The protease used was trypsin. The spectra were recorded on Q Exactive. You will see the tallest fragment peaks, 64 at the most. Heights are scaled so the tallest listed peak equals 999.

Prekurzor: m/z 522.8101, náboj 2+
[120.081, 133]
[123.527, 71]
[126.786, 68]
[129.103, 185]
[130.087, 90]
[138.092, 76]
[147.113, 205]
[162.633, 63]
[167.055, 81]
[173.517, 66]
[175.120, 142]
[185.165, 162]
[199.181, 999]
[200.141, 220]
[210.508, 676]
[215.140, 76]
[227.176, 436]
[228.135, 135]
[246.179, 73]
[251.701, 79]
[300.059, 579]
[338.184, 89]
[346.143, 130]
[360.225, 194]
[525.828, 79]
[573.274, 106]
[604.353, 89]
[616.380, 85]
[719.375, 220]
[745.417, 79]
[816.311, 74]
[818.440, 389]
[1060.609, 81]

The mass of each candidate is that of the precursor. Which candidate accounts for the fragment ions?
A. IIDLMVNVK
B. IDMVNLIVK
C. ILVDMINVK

C, sequence ILVDMINVK. The b and y ions that match come to 5 for A, 3 for B and 7 for C.

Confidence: confident, 99%
Annotated peaks: 129.103 -> y(1)-H2O; 130.087 -> y(1)-NH3; 147.113 -> y(1); 199.181 -> a(2); 200.141 -> int(IN-CO); 227.176 -> b(2); 228.135 -> int(IN); 246.179 -> y(2); 346.143 -> int(VDM); 360.225 -> y(3); 604.353 -> y(5); 719.375 -> y(6); 818.440 -> y(7)